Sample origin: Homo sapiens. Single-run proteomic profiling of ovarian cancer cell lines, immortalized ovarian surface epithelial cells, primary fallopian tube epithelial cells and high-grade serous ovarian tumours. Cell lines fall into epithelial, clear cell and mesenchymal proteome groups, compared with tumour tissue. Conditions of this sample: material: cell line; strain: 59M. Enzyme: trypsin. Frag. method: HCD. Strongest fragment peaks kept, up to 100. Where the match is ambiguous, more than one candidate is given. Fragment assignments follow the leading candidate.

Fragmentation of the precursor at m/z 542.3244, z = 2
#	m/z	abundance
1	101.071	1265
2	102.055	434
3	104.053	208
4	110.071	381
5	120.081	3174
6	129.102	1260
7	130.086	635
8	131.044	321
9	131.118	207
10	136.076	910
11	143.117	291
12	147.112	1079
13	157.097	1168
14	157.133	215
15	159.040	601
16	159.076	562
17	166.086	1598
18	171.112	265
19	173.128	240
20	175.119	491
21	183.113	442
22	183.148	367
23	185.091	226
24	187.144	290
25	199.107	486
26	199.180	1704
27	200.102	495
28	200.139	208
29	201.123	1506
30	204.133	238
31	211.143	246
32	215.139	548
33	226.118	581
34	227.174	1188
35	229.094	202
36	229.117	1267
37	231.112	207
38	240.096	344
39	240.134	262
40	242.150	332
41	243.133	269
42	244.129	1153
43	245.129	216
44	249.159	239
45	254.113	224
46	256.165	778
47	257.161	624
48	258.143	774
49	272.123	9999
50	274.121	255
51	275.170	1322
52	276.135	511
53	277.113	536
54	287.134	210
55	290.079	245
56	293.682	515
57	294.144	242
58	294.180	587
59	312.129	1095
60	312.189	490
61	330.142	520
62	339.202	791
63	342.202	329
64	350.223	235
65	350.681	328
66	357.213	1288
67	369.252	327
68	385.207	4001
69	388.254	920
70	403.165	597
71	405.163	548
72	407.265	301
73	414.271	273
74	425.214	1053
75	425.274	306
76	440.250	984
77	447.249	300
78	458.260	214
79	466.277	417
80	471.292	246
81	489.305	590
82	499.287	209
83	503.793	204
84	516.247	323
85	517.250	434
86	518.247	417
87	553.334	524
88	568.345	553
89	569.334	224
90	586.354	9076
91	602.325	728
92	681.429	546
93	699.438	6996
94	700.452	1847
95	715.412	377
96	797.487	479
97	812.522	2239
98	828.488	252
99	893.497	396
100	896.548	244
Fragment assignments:
  147.112 y1
  275.170 y2
  388.254 y3
  489.305 y4
  586.354 y5
  293.682 y5 2+
  699.438 y6
  350.223 y6 2+
  812.522 y7
  159.040 b1
  272.123 b2
  385.207 b3
  129.102 y1-H2O
  130.086 y1-NH3
  257.161 y2-H2O
  258.143 y2-NH3
  471.292 y4-H2O
  568.345 y5-H2O
  569.334 y5-NH3
  681.429 y6-H2O
  254.113 b2-H2O
  131.044 a1
  244.129 a2
  357.213 a3
  171.112 int PT-CO
  183.148 int LP-CO
  187.144 int TI-CO
  199.107 int PT
  199.180 int LI-CO
  211.143 int LP
  215.139 int TI
  227.174 int LI
  242.150 int IQ
  294.180 int LPT-H2O
  312.189 int LPT
  425.274 int ILPT
  440.250 int PTIQ
  101.071 imm. Q
Leading candidate: [Carbamyl]-DLILPTIQK - 99%
Elemental formula: C49H86N12O15; Precursor mass error: +0.6 ppm; Protein's organism: Homo sapiens; Neutral mass: 1082.634 Da; Order not fixed by the main ion series: none